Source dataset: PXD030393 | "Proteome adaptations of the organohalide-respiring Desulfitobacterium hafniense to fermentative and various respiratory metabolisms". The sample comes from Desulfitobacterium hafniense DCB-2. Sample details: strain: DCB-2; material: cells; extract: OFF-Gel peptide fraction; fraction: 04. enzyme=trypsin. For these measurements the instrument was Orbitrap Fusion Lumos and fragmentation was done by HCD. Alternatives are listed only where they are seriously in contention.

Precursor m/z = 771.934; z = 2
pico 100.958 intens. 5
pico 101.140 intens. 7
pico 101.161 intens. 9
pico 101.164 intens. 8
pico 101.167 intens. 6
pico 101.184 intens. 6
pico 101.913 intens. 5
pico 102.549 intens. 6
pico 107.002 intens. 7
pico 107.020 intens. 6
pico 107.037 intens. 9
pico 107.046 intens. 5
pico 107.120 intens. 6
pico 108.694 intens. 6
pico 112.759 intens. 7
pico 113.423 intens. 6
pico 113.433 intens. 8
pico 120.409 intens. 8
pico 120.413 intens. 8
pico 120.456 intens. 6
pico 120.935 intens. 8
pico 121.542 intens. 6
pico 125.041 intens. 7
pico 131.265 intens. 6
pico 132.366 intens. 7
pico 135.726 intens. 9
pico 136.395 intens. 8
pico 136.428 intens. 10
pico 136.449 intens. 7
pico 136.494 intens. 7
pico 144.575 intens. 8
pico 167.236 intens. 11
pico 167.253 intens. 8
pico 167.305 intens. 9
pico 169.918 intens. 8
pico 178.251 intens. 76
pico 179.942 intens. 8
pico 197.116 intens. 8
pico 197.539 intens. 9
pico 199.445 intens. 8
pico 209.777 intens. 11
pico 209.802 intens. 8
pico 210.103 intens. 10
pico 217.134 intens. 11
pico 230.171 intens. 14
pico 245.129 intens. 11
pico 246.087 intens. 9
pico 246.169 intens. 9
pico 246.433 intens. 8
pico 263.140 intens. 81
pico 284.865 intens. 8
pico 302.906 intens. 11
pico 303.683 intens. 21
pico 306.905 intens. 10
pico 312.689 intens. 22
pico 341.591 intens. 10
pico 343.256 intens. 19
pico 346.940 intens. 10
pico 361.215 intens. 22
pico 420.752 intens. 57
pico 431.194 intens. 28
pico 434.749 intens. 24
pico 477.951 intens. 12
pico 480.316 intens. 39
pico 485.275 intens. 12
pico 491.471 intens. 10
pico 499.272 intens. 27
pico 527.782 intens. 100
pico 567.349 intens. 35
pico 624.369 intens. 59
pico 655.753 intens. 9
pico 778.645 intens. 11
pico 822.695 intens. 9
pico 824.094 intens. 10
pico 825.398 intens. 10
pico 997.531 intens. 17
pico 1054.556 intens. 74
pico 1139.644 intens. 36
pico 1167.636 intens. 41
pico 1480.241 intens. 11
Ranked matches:
#1 (tmt)-IHSGPFEGLIPF (confidence 99%)
Mods: a TMT 6/10/11-plex tag on the N-terminus; Calculated mass: 1541.8445 Da; Bonds covered: 9 of 11; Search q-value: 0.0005; Precursor neutral mass: 1541.853 Da; Specificity: one end was not made by the enzyme
Assigned peaks:
263.14 → y2
343.26 → b1
480.32 → b2
567.35 → b3
624.37 → b4
434.75 → b6(2+)
997.53 → b7
499.27 → b7(2+)
1054.56 → b8
527.78 → b8(2+)
1167.64 → b9
245.13 → y2-H2O
1139.64 → a9
431.19 → int GPFE
230.17 → tag ion